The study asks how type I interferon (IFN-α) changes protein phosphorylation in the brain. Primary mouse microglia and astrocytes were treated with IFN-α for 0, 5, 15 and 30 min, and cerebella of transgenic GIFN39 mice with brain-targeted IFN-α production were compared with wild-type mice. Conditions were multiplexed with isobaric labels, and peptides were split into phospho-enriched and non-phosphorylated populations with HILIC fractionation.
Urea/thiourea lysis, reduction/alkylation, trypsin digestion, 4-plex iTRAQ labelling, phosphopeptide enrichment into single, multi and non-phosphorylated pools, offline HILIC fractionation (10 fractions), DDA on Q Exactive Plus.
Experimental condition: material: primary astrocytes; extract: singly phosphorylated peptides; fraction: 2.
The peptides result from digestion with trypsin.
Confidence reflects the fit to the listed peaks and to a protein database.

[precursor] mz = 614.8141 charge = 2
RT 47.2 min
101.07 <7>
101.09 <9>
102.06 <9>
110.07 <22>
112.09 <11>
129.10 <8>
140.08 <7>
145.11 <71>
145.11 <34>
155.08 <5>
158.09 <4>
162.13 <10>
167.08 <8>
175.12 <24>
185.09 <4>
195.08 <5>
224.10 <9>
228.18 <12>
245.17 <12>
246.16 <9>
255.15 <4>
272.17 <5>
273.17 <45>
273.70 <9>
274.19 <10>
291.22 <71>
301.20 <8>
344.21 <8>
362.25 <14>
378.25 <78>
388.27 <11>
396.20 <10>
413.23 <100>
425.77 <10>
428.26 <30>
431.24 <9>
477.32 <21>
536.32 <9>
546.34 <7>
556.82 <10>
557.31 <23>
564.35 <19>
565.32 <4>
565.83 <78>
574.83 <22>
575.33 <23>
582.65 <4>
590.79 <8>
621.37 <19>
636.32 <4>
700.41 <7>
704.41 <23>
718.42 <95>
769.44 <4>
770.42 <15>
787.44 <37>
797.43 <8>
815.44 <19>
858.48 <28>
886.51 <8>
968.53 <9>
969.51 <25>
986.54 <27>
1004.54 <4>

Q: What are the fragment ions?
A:
ion	m/z
b3-H3PO4+	413.23
y6+	718.42
y2+	378.25
p-H3PO4++	565.83
y1+	291.22
whole tag	145.11
b1+	273.17
y7-H3PO4+	787.44
y8-H3PO4+	858.48
y3+	477.32
y5+	621.37
y4+	564.35
a1+	245.17
y1-NH3+	274.19
b2+	344.21
y4-H2O+	546.34
y6-H2O+	700.41
imm Q	101.07
PG internal	155.08

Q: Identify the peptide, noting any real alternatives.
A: [+144.1021]-QAS[+79.9663]PGSVSK[+144.1021]
Est. probability: 0.99

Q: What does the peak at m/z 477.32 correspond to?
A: Peak m/z 477.32 -> y3+: the last 3 residues (VSK), charge 1+.

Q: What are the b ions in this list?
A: b1 and b2.

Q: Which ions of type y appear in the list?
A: y1, y2, y3, y4, y5 and y6.

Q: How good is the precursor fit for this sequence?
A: From the calculated m/z, 614.8125, an error of +2.6 ppm follows.